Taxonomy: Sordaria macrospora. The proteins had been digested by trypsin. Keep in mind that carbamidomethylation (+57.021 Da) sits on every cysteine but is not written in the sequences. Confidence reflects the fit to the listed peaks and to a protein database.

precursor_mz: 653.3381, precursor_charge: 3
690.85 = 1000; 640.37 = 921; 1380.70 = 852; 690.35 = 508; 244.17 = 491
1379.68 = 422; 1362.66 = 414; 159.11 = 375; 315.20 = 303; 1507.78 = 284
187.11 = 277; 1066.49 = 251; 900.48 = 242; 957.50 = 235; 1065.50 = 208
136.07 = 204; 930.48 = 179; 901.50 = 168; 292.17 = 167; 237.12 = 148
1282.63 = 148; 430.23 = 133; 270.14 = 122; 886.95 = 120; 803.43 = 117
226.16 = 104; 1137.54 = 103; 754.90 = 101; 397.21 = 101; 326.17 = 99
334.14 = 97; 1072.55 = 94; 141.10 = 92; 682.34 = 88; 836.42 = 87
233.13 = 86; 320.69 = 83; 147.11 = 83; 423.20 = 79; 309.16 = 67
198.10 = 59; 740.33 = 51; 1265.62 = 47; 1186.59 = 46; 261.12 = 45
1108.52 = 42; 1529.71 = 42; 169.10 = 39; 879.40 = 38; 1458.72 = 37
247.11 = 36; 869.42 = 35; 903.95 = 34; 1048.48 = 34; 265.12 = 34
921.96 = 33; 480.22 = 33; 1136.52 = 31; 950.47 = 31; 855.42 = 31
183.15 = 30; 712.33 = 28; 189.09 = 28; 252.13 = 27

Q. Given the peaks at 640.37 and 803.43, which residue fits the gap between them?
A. The step is 163.06; tyrosine (Y) has residue mass 163.06 and matches it.

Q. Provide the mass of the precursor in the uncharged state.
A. Computed: 1956.992 Da. Method: (m/z − 1.00728) × 3.

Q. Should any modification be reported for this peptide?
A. No modification to report.

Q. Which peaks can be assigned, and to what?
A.
* 136.07 = imm(Y)
* 147.11 = y1
* 159.11 = a2
* 169.10 = b2-H2O
* 187.11 = b2
* 189.09 = int ST
* 226.16 = y2-H2O
* 233.13 = int PY-CO
* 237.12 = int TY-CO
* 244.17 = y2
* 247.11 = int TY-H2O
* 261.12 = int PY
* 265.12 = int TY
* 270.14 = b3-H2O
* 292.17 = int YK
* 309.16 = int PPN
* 315.20 = y3
* 320.69 = y6++
* 326.17 = int PID
* 397.21 = int PIDA
* 423.20 = int PPNN
* 430.23 = y4
* 480.22 = int PPNNG
* 640.37 = y6
* 690.35 = y13++
* 803.43 = y7
* 900.48 = y8
* 957.50 = y9
* 1265.62 = y12-NH3
* 1362.66 = y13-NH3
* 1379.68 = y13
* 1507.78 = y14

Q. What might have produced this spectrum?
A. VSTYKPPNNGPYPIDAPK
Match confidence: 99%
Other contenders: -

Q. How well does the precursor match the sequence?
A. The calculated m/z is 653.3388, so the error is -1.0 ppm.

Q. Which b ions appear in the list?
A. b2.

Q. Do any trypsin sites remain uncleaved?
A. Missed cleavages: none.

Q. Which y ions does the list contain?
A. y1, y2, y3, y4, y6, y7, y8, y9, y13 and y14.